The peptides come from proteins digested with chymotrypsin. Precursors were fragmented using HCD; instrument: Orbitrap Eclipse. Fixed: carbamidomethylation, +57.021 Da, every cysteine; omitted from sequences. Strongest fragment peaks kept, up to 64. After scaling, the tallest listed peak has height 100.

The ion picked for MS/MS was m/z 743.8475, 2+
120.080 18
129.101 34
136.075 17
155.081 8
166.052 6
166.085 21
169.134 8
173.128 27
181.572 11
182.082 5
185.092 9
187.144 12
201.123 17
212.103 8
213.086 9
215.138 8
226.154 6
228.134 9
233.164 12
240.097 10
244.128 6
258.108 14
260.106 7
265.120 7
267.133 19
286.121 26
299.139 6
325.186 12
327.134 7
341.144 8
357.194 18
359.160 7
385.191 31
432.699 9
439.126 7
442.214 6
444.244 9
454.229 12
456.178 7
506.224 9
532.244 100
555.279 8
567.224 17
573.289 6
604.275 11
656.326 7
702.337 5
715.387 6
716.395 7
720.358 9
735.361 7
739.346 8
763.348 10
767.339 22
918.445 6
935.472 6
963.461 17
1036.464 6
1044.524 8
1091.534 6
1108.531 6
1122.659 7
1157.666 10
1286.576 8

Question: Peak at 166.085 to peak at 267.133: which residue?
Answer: The spacing comes out at 101.048. That corresponds to threonine (T), residue mass 101.048.

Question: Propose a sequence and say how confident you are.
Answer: TVKDCYPVQETF [0.99]

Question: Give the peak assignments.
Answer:
- 166.085: y1
- 267.133: y2
- 720.358: y6
- 1286.576: y10
- 201.123: b2
- 444.244: b4
- 604.275: b5
- 767.339: b6
- 432.699: b7^2+
- 963.461: b8
- 1091.534: b9
- 506.224: y4-H2O
- 702.337: y6-H2O
- 173.128: a2
- 739.346: a6
- 325.186: int(PVQ)
- 439.126: int(DCY)
- 454.229: int(PVQE)
- 555.279: int(PVQET)
- 567.224: int(KDCY)
- 120.080: F immonium
- 136.075: Y immonium

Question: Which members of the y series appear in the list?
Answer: y1, y2, y6 and y10.

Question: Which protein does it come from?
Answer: Mammalian ependymin-related protein 1 (EPDR1, Q9UM22), residues 168 to 179.